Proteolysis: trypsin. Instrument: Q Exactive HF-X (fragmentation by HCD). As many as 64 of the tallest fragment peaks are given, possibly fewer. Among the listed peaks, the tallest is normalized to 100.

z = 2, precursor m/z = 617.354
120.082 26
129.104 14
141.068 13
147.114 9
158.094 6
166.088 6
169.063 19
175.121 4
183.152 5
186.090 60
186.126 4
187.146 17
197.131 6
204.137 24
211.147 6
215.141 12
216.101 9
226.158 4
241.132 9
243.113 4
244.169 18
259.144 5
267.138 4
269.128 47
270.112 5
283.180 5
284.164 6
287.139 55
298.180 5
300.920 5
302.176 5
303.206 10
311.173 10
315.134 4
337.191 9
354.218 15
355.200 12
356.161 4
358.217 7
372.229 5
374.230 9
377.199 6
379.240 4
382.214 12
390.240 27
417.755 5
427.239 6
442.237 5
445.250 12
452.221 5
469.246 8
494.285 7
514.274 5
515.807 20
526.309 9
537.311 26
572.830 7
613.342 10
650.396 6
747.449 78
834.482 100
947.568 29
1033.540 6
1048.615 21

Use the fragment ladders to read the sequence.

The precursor ion at m/z 617.354 carries charge 2+, so its neutral mass is 1232.693 Da.

The y series goes from the C-terminus, and its starting value is water plus a proton (19.018):
y1 147.114: +128.096 = K
y2 204.137: +57.023 = G
y3 303.206: +99.069 = V
y4 390.240: +87.034 = S
y5 537.311: +147.071 = F
y6 650.396: +113.085 = L/I
y7 747.449: +97.053 = P
y8 834.482: +87.033 = S
y9 947.568: +113.086 = L/I
y10 1048.615: +101.047 = T
The whole peptide (MH+) lies 185.09 above the last y ion, matching possibly A + N, or G + Q

Here is the b series, read from the N-terminus and starting from a proton (1.007):
b2 186.090: +185.083 = possibly A + N, or G + Q
b3 287.139: +101.049 = T

From these steps alone: <185.083>TLSPLFSVGK. Leu and Ile weigh the same, so both are written L.

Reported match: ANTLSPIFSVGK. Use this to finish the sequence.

185.083 Da is AN, whose residues add up to 185.080.
Whole peptide: calculated 1232.676 Da, measured 1232.693.

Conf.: 99%
Explained peaks: 120.082 = immonium F | 129.104 = y1-H2O | 147.114 = y1 | 158.094 = a2 | 169.063 = b2-NH3 | 183.152 = int(PI-CO) | 186.090 = b2 | 186.126 = y2-H2O | 187.146 = int(TL-CO) | 197.131 = int(TL-H2O) | 204.137 = y2 | 211.147 = int(PI) | 215.141 = int(TL) | 216.101 = int(NT) | 259.144 = a3 | 269.128 = b3-H2O | 270.112 = b3-NH3 | 284.164 = int(TLS-H2O) | 287.139 = b3 | 298.180 = int(LSP) | 302.176 = int(TLS) | 303.206 = y3 | 358.217 = int(PIF) | 372.229 = y4-H2O | 374.230 = y7++ | 382.214 = b4-H2O | 390.240 = y4 | 445.250 = int(SPIF) | 469.246 = b5-H2O | 515.807 = y10-H2O++ | 537.311 = y5 | 572.830 = y11-H2O++ | 650.396 = y6 | 747.449 = y7 | 834.482 = y8 | 947.568 = y9 | 1048.615 = y10